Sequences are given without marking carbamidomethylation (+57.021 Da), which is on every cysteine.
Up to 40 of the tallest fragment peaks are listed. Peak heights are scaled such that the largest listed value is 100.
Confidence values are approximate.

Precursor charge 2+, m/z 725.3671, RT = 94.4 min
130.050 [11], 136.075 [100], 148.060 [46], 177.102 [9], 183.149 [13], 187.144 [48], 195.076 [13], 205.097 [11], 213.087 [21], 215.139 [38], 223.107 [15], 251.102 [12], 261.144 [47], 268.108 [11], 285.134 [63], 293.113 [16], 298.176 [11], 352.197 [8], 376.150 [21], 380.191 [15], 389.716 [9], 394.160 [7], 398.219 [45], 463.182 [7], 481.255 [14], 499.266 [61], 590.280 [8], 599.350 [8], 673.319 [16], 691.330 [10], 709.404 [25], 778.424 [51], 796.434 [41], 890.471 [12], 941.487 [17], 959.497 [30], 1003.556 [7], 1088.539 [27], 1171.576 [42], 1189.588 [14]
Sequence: FHLTPLSYETLE, 99%
Modifications: none | Calculated mass: 1448.7187 Da | Matched intensity: 85% | Bonds covered: 9 of 11 | Cleavage: one end was not made by the enzyme | Residues the ladder does not order: F1-H2, P5-L6
Annotation: 130.050 [y(1)-H2O], 136.075 [imm Y], 148.060 [y(1)], 187.144 [internal-LT-CO], 215.139 [internal-LT], 223.107 [internal-SY-CO], 251.102 [internal-SY], 261.144 [y(2)], 285.134 [b(2)], 293.113 [internal-YE], 298.176 [internal-PLS], 352.197 [internal-HLT], 376.150 [internal-YET-H2O], 389.716 [b(7)-H2O²⁺], 394.160 [internal-YET], 398.219 [b(3)], 481.255 [b(4)-H2O], 499.266 [b(4)], 590.280 [internal-PLSYE], 691.330 [internal-PLSYET], 709.404 [b(6)], 778.424 [b(7)-H2O], 796.434 [b(7)], 941.487 [b(8)-H2O], 959.497 [b(8)], 1088.539 [b(9)], 1171.576 [b(10)-H2O], 1189.588 [b(10)]

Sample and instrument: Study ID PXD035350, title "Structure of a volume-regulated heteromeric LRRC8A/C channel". Species listed for the study: Homo sapiens and Mus musculus. Affinity-purified LRRC8A/C volume-regulated anion channel complexes from HEK293 cells (endogenous or overexpressed) were analysed by targeted mass spectrometry. Heavy-labelled reference peptides were used to determine the absolute ratio of LRRC8A to LRRC8C subunits. The protein sample was treated with trypsin for digestion. The instrument in this experiment was Orbitrap Exploris 480.